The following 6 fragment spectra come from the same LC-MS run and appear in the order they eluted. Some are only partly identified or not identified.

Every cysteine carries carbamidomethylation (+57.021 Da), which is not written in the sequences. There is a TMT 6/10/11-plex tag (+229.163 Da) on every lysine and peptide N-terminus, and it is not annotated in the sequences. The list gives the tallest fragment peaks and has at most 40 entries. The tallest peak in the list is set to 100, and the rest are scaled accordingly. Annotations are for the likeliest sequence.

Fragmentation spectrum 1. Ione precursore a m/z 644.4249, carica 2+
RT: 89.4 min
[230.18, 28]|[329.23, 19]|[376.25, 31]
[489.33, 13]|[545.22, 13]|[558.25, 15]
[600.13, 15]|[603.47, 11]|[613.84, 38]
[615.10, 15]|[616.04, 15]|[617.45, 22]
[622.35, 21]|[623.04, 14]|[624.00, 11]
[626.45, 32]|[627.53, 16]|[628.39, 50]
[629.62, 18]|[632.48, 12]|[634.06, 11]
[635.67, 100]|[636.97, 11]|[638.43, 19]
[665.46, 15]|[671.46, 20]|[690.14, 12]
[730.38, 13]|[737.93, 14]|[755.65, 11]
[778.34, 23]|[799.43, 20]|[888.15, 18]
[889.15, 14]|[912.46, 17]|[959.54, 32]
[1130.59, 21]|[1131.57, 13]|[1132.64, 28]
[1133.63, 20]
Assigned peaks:
y1 +K	376.25
y2 +L	489.33
y3 +Q	617.45
y4 +L	730.38
y6 +TQ	959.54
b1 +V	329.23
b3 +TQ	558.25
b4 +L	671.46
b5 +Q	799.43
b6 +L	912.46
precursor-H2O++	635.67
Leading candidate: VTQLQLK, 95%
Mods: only the fixed ones; Backbone bonds with an ion: 5 of 6

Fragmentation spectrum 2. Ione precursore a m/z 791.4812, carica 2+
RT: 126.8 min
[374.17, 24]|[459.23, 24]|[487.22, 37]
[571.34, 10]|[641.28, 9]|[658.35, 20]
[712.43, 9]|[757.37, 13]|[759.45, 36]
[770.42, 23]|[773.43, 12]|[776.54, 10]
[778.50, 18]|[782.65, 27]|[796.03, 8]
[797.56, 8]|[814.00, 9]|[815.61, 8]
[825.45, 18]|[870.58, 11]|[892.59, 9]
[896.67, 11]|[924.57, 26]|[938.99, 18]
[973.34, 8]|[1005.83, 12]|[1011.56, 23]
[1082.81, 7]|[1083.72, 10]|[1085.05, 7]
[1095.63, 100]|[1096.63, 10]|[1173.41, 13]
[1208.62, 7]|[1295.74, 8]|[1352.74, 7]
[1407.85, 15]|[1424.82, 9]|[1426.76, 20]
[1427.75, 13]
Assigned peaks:
y5	571.34
y6 +S	658.35
y7 +V	757.37
y8 +L	870.58
y10 +PQ	1095.63
y11 +L	1208.62
y12 +S	1295.74
b2 +GS	374.17
b3 +L	487.22
b5 +PQ	712.43
b6 +L	825.45
b7 +V	924.57
b8 +S	1011.56
b12	1407.85
y6-NH3	641.28
a3	459.23
a6	797.56
precursor-H2O++	782.65
y10 iso1	1096.63
Leading candidate: GSLPQLVSPIVSR, 99%
Mods: only the fixed ones; Backbone bonds with an ion: 8 of 12

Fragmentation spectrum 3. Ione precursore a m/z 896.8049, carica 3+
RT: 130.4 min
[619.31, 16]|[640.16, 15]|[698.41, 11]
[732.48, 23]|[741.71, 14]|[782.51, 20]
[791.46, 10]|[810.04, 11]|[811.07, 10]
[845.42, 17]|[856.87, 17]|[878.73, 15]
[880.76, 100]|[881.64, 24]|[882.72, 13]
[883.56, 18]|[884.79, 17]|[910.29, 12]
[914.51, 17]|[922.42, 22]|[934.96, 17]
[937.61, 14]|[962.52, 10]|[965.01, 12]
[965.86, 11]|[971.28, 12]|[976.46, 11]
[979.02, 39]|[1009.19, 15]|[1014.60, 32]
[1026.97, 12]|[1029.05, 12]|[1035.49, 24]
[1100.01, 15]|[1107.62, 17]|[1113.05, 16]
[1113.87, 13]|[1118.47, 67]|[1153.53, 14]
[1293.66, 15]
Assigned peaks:
y3 +ENK	619.31
y4 +L	732.48
y6 +ML	976.46
y7 +M	1107.62
y9 +SV	1293.66
b10++	698.41
b12++ +SV	791.46
b13++ +M	856.87
b15++ +ML	979.02
b16++ +L	1035.49
b17++ +E	1100.01
b12-H2O++	782.51
b5 or y5	845.42
b14++ or y14++	922.42
Leading candidate: QTWTVQNNGHSVMMLLENK, 99%
Mods: only the fixed ones; Backbone bonds with an ion: 6 of 18

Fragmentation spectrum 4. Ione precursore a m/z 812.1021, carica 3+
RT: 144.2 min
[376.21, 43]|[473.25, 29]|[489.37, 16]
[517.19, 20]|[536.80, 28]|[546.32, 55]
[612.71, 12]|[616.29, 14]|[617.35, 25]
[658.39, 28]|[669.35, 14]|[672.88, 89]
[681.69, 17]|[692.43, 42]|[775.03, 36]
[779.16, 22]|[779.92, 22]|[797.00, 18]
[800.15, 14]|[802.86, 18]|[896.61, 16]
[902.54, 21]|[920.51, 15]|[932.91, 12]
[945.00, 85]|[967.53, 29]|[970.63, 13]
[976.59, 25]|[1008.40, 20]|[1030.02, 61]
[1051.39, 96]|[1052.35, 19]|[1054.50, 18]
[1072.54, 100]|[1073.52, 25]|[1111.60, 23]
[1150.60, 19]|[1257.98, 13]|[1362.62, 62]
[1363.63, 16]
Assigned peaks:
y1 +K	376.21
y2 +I	489.37
y3 +G	546.32
y4 +A	617.35
y8	1072.54
y8++	536.80
y11++ +PTL	692.43
b6	920.51
b7 +M	1051.39
b10 +PTL	1362.62
b10++	681.69
b15++	945.00
b17++ +GI	1030.02
y8-H2O	1054.50
b9-H2O++	616.29
b10-H2O++	672.88
b7 iso1	1052.35
y8 iso1	1073.52
b10 iso1	1363.63
Leading candidate: WSNMATMPTLPETQAGIK, 90%
Mods: only the fixed ones; Backbone bonds with an ion: 7 of 17

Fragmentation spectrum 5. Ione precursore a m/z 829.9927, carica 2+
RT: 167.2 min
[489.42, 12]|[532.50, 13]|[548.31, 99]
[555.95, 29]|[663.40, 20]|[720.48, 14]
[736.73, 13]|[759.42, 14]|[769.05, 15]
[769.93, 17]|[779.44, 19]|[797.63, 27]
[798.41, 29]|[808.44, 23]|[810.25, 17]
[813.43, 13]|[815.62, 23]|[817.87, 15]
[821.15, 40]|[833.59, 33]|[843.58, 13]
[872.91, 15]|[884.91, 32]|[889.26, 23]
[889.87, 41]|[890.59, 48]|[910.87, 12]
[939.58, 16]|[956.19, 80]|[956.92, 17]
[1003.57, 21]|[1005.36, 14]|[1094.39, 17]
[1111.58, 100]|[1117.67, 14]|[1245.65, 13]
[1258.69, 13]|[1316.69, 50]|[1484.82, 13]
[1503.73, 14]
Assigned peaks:
y4	548.31
y5 +D	663.40
y6 +G	720.48
y7 +L	833.59
y9 +GI	1003.57
y10 +N	1117.67
y11 +Q	1245.65
y12 +A	1316.69
b7	939.58
b9 +GD	1111.58
b10 +F	1258.69
b12 +II	1484.82
b6-H2O	808.44
precursor-H2O++	821.15
Leading candidate: IAQNGILGDFIIR, 98%
Mods: only the fixed ones; Backbone bonds with an ion: 10 of 12

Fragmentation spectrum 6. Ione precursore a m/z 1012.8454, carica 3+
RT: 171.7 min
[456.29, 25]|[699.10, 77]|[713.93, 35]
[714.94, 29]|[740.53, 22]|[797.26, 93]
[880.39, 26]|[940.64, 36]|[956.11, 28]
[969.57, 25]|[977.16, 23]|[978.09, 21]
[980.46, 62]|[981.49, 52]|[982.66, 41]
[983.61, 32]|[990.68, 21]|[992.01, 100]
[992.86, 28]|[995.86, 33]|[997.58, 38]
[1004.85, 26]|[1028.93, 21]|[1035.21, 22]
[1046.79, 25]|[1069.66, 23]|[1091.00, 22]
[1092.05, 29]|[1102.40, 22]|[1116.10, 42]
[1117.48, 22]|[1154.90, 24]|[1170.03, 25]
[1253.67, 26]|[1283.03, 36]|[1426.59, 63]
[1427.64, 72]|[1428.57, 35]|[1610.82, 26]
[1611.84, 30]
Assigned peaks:
y6	980.46
y10	1426.59
y10++	713.93
b12	1610.82
b16++	1028.93
y16-H2O++	1046.79
b11-H2O++	740.53
b12 iso1	1611.84
Leading candidate: TANPQWNQNITLPAMFPSMCEK, 60%

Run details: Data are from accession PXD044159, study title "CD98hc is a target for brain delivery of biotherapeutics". Sample organism: Homo sapiens. enzyme=trypsin. Measured on Orbitrap Fusion (CID). MS2 resolution: low (0.5 m/z tolerance).